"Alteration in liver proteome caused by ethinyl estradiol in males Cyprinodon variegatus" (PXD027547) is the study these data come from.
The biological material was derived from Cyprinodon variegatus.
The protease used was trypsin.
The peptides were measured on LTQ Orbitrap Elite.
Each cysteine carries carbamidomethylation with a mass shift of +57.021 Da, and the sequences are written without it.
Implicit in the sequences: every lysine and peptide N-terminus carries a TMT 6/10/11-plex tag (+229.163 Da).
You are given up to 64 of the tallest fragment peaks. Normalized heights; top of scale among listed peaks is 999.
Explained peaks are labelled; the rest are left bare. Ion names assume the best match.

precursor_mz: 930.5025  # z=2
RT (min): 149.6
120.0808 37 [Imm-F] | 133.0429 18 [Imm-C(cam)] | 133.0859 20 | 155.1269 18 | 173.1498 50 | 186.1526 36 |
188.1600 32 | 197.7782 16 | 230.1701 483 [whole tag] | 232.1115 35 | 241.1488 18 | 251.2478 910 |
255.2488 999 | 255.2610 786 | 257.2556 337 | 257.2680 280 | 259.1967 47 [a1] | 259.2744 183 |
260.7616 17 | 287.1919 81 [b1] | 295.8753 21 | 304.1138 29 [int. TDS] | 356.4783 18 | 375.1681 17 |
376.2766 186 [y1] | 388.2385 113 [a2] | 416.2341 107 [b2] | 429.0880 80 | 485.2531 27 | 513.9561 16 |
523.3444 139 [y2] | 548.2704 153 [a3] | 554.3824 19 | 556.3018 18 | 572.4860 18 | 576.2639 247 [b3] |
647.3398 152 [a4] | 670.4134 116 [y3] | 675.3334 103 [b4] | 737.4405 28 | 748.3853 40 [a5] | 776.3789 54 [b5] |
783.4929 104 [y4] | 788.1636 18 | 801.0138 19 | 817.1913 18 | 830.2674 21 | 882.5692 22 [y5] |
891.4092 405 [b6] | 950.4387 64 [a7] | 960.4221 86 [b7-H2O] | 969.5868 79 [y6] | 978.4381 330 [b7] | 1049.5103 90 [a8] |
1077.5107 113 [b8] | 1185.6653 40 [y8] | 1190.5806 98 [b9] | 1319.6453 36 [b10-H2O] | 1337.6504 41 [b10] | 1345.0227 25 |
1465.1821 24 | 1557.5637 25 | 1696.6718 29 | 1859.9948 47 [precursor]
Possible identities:
1. GECVTDSVLFFK (prob. 99%)
PTMs: only the fixed ones | Molecular formula: C79[13C]8H136N16[15N]2O24S | Error: -0.0 ppm | Explained intensity: 47% | Backbone bonds with an ion: 11 of 11 | Precursor neutral mass: 1858.990 Da